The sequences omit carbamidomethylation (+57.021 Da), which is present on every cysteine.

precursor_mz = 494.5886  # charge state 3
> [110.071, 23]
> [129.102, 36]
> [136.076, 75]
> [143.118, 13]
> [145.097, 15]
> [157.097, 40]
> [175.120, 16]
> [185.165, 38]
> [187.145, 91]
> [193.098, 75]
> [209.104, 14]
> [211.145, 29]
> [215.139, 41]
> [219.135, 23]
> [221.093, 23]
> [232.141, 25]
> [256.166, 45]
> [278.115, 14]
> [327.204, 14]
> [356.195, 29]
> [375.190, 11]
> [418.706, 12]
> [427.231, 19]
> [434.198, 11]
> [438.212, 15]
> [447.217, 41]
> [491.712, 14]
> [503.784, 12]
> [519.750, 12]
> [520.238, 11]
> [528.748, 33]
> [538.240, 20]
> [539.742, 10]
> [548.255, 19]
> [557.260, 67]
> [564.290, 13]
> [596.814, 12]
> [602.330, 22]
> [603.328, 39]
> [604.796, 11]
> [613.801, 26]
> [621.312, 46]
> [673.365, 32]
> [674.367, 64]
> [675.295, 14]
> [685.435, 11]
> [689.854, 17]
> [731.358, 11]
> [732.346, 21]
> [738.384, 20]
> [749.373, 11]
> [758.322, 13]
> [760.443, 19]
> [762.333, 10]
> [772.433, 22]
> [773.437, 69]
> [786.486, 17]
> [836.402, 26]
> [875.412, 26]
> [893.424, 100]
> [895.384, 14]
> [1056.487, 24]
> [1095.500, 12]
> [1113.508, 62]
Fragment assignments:
  219.135 y2 +SL
  356.195 y3 +H
  427.231 y4 +A
  564.290 y5 +H
  621.312 y6 +G
  749.373 y7 +Q
  375.190 y7^2
  836.402 y8 +S
  418.706 y8^2
  893.424 y9 +G
  447.217 y9^2
  1056.487 y10 +Y
  528.748 y10^2
  1113.508 y11 +G
  557.260 y11^2
  613.801 y12^2 +I
  157.097 b2 +VG
  256.166 b3 +V
  731.358 y7-H2O
  732.346 y7-NH3
  875.412 y9-H2O
  438.212 y9-H2O^2
  520.238 y10-NH3^2
  1095.500 y11-H2O
  548.255 y11-H2O^2
  604.796 y12-H2O^2
  519.750 b11-NH3^2
  129.102 a2
  193.098 internal GY-CO
  209.104 internal HA
  221.093 internal GY
  278.115 internal GYG
  327.204 internal GVIG
  110.071 H immonium
  136.076 Y immonium
Match: VGVIGYGSQGHAHSL [99%]
Mods: none | Monoisotopic mass: 1480.7423 Da | Precursor mass error: +1.1 ppm | Matched intensity: 59% | Backbone bonds with an ion: 12 of 14 | Species: Mycobacterium tuberculosis | Neutral mass: 1480.744 Da | Residues whose order the peaks leave open: V1-G2, S14-L15

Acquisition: Sample origin: Mycobacterium tuberculosis H37Rv. The peptides come from proteins digested with trypsin. Data were collected on Orbitrap Eclipse.